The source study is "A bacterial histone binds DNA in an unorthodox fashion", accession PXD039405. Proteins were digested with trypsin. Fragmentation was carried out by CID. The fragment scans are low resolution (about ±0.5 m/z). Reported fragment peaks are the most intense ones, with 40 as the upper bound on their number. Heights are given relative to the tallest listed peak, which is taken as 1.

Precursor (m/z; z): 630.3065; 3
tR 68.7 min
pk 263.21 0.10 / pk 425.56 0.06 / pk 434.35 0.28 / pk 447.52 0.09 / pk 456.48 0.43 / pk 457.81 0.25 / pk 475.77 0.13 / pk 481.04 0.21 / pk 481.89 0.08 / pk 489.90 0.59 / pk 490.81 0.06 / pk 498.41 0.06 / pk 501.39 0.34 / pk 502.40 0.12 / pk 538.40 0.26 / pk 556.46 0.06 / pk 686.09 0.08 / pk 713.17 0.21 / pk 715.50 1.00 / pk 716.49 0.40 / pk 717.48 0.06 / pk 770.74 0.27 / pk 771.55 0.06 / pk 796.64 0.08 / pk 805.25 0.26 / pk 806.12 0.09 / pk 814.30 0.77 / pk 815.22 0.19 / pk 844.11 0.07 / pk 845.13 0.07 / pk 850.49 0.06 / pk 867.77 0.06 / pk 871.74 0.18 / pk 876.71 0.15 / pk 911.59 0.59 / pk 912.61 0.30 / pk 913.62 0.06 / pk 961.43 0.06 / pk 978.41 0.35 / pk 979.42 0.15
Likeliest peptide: M(ox)DSDDRNQPVTLPVSAK (confidence 99%)
Elemental formula: C77H129N23O30S
Calculated mass: 1887.8996 Da
Mass error: -1.0 ppm
Intensity explained: 76%
Cleavages seen: 9 of 16
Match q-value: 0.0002
Protein: Uncharacterized protein (Bd1355, Q6MNA5)
Protein positions: 141-157
Measured neutral mass: 1887.898 Da
Stretches of unproven order: D5-N7, T11-L12, P13-K17
Annotated peaks: {"501.39": "y5", "715.50": "y7", "911.59": "y9", "456.48": "y9++", "713.17": "y13++", "475.77": "y13+++", "770.74": "y14++", "814.30": "y15++", "871.74": "y16++", "263.21": "b2", "850.49": "b7", "978.41": "b8", "489.90": "b8++", "538.40": "b9++", "796.64": "y8-H2O", "447.52": "y9-H2O++", "961.43": "b8-NH3", "686.09": "b12-H2O++", "502.40": "y5 13C", "716.49": "y7 13C", "912.61": "y9 13C", "979.42": "b8 13C"}